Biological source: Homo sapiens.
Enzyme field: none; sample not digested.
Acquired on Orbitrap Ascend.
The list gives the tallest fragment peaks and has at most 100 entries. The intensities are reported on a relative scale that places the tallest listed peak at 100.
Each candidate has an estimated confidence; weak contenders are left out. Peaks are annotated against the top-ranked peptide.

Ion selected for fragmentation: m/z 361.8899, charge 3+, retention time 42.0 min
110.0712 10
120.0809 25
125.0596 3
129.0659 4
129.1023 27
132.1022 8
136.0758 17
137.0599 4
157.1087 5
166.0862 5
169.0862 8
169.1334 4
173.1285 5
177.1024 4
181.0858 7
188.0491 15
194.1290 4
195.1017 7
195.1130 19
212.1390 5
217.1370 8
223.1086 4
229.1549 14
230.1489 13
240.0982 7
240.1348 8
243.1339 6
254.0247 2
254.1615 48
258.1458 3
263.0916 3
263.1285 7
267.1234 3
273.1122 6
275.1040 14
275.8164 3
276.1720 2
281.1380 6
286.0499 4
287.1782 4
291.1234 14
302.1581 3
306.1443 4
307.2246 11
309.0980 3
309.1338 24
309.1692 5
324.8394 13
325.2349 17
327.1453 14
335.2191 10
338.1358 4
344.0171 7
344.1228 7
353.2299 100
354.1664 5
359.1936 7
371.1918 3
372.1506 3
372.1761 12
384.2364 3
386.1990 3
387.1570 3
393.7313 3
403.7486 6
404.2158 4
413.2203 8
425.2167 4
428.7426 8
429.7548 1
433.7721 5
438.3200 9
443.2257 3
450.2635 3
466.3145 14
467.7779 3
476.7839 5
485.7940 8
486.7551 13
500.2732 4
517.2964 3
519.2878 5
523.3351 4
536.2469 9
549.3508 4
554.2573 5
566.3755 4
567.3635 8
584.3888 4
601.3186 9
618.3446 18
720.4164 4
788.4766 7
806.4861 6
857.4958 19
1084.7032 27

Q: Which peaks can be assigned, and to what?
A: 132.1022 (y1 +L), 517.2964 (y4 +KEQ), 618.3446 (y5 +T), 254.1615 (b2 +RP), 353.2299 (b3 +V), 466.3145 (b4 +L), 567.3635 (b5 +T), 476.7839 (b8²⁺ +KEQ), 243.1339 (y2-NH3), 371.1918 (y3-H2O), 372.1761 (y3-NH3), 500.2732 (y4-NH3), 601.3186 (y5-NH3), 335.2191 (b3-H2O), 549.3508 (b5-H2O), 806.4861 (b7-H2O), 403.7486 (b7-H2O²⁺), 467.7779 (b8-H2O²⁺), 325.2349 (a3), 438.3200 (a4), 359.1936 (internal TKE)

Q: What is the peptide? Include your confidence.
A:
1) RPVLTKEQL, firm, 99%

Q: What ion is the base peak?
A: The peak at m/z 353.2299 is assigned to b3, which represents the first 3 residues (RPV), charge 1+.

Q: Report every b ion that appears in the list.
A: b2, b3, b4, b5 and b8.